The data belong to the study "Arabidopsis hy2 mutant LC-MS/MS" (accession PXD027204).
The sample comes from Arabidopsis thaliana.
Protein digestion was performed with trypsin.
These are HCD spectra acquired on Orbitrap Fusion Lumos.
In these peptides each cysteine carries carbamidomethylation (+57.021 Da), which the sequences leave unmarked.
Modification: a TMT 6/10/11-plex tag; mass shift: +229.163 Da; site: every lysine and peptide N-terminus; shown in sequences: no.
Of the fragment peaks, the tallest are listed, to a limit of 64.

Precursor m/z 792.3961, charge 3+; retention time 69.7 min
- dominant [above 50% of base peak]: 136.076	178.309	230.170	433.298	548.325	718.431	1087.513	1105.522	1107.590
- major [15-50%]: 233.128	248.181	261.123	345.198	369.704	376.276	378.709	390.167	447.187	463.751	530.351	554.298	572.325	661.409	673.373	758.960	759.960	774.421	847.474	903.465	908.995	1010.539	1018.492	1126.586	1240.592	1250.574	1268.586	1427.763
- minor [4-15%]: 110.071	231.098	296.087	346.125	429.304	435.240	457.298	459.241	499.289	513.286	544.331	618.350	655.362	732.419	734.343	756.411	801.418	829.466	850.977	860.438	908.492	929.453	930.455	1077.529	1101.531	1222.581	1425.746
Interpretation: N[+0.9840]GGITTEDSYPYEGIDGK (confident, 99%)
Modified residues: deamidation on N1 | Formula: C98[13C]8H161N21[15N]2O38 | Precursor error: +3.5 ppm | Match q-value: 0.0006 | Precursor neutral mass: 2374.166 Da
Peak annotations:
imm. Y: 136.076
tag ion: 230.170
internal TE: 231.098
internal YP-CO: 233.128
internal YP: 261.123
b1: 345.198
internal TED: 346.125
y1: 376.276
internal PYE: 390.167
y2: 433.298
internal PYEG: 447.187
b3: 459.241
a4: 544.331
y3: 548.325
y8++: 554.298
b4: 572.325
b5-H2O: 655.362
y4: 661.409
b5: 673.373
y5: 718.431
b6-H2O: 756.411
b6: 774.421
y6-H2O: 829.466
y6: 847.474
b7: 903.465
y7: 1010.539
b8: 1018.492
a9: 1077.529
b9-H2O: 1087.513
b9: 1105.522
y8: 1107.590
a10: 1240.592
b10-H2O: 1250.574
b10: 1268.586